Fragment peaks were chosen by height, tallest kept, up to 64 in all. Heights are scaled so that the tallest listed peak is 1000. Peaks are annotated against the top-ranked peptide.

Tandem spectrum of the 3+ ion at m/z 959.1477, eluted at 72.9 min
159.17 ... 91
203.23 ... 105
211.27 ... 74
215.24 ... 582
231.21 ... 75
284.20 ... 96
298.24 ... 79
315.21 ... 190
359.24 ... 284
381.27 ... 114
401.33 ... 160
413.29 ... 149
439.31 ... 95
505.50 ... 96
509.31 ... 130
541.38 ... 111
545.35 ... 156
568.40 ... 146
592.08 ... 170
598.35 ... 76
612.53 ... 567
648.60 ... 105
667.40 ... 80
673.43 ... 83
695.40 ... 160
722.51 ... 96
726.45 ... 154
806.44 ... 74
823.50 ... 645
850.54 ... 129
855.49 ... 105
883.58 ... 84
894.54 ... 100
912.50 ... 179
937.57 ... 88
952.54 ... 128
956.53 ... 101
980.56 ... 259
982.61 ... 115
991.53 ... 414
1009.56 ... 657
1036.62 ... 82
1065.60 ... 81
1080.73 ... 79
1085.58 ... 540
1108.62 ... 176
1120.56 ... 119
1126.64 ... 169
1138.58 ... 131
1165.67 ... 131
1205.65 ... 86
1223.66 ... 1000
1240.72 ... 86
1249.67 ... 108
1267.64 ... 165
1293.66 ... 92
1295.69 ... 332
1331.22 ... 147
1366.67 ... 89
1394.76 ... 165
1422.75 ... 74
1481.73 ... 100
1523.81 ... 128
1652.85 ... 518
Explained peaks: 215.24 is y2, 401.33 is y3, 1126.64 is y9, 1223.66 is y10, 612.53 is y10++, 1481.73 is y12, 231.21 is b2, 359.24 is b3, 545.35 is b4, 673.43 is b5, 956.53 is b7, 1085.58 is b8, 592.08 is b9++, 1295.69 is b10, 648.60 is b10++, 1394.76 is b11, 1523.81 is b12, 1652.85 is b13, 1331.22 is b21++, 1108.62 is y9-H2O, 1205.65 is y10-H2O, 203.23 is a2, 159.17 is imm. W
Best candidate: MVQWKPWEPLVEEPPADQWKWPV
Chance of being right: 99%
Modified residues: none | Mass error: +0.3 ppm | Share of listed intensity explained: 49% | Backbone bonds with an ion: 14 of 22 | From protein: NADH dehydrogenase [ubiquinone] 1 alpha subcomplex subunit 5 (NDUFA5, A0A6J0UHS9) | Location: 94-116

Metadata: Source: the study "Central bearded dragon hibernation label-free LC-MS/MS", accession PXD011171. The biological source of the sample is Pogona vitticeps. The proteins were cleaved with trypsin. Instrument used: Orbitrap Fusion Lumos. The fragment scans are low resolution (about ±0.5 m/z).